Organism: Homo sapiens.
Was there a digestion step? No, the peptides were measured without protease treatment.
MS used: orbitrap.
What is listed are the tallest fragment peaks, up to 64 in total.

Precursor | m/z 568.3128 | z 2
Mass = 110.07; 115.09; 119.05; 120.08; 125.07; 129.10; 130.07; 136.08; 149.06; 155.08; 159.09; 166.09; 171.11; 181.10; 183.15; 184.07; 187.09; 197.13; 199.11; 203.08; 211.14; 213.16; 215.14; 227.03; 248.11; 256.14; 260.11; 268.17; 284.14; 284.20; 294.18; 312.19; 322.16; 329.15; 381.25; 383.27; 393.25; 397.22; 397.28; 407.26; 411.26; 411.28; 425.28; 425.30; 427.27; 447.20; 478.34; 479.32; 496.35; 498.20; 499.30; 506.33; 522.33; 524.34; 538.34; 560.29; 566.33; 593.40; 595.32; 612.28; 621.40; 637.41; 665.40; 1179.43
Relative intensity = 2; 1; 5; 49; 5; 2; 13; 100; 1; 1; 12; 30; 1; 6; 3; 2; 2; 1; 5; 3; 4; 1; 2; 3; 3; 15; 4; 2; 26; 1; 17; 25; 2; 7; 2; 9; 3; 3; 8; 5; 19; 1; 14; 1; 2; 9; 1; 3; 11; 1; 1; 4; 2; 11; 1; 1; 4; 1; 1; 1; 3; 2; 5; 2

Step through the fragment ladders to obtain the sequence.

Charge 2+ and m/z 568.3128 put the neutral mass of the precursor at 1134.611 Da.

y series, C-terminal residue first, counted from water plus a proton (19.018):
y1 166.09: +147.07 = F
y2 329.15: +163.06 = Y
y4 612.28: +283.13 = perhaps P + W (order unknown)
Final y -> MH+: 523.34 = an open gap

b series | from N-terminus | start H+ (1.007):
b2 211.14: +210.13 = perhaps L/I + P (order unknown)
b3 312.19: +101.05 = T
b4 425.28: +113.09 = L/I
b5 524.34: +99.06 = V
b6 621.40: +97.06 = P
The gap from the last b ion to the whole peptide (MH+, less water) is 496.21, which corresponds to an open gap

The complement of y 329.15 lies 186.08 from b 621.40: W

These singly charged ions give only part of the sequence: [210.13 Da]TLVPWYF. Each L may be isoleucine.

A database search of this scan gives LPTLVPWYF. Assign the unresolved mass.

210.13: LP, 210.137 by calculation
Calculated mass 1134.611 Da; observed 1134.611 Da.

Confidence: confident
Fragment ions: 120.08 = imm(F), 136.08 = imm(Y), 159.09 = imm(W), 166.09 = y1, 171.11 = int(PT-CO), 181.10 = int(PT-H2O), 183.15 = a2, 197.13 = int(VP), 199.11 = int(PT), 211.14 = b2, 213.16 = int(LV), 215.14 = int(TL), 256.14 = int(PW-CO), 284.14 = int(PW), 284.20 = a3, 294.18 = b3-H2O, 312.19 = b3, 329.15 = y2, 397.28 = a4, 407.26 = b4-H2O, 411.26 = int(PTLV), 425.28 = b4, 447.20 = int(PWY), 496.35 = a5, 506.33 = b5-H2O, 524.34 = b5, 593.40 = a6, 612.28 = y4, 621.40 = b6